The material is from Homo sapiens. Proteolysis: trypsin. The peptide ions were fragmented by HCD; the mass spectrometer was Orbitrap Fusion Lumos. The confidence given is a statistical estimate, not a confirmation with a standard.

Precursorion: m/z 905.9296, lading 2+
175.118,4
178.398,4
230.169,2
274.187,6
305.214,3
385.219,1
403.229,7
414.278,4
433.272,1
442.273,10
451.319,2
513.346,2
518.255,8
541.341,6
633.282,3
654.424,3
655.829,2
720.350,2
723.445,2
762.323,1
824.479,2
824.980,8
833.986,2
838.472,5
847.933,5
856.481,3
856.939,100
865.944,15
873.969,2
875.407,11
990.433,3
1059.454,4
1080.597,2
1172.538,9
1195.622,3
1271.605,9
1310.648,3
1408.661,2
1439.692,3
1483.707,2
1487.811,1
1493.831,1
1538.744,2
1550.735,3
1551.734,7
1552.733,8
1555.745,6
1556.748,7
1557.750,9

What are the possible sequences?
[+304.2071]-HVLS[+79.9663]DLEDDEVR
Chance of being right: 99%

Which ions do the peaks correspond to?
y1 175.12
y2 274.19
y3 403.23
y4 518.26
y5 633.28
y6 762.32
y7 875.41
y8 990.43
b1 442.27
b2 541.34
b3 654.42
y3-H2O 385.22
y9-H3PO4 1059.45
y10-H3PO4 1172.54
y11-H3PO4 1271.61
b4-H3PO4 723.45
b5-H3PO4 838.47
b7-H3PO4 1080.60
b8-H3PO4 1195.62
b9-H3PO4 1310.65
b9-H3PO4++ 655.83
b10-H3PO4 1439.69
b10-H3PO4++ 720.35
a1 414.28
a2 513.35
precursor-H3PO4++ 856.94
cleaved tag 305.21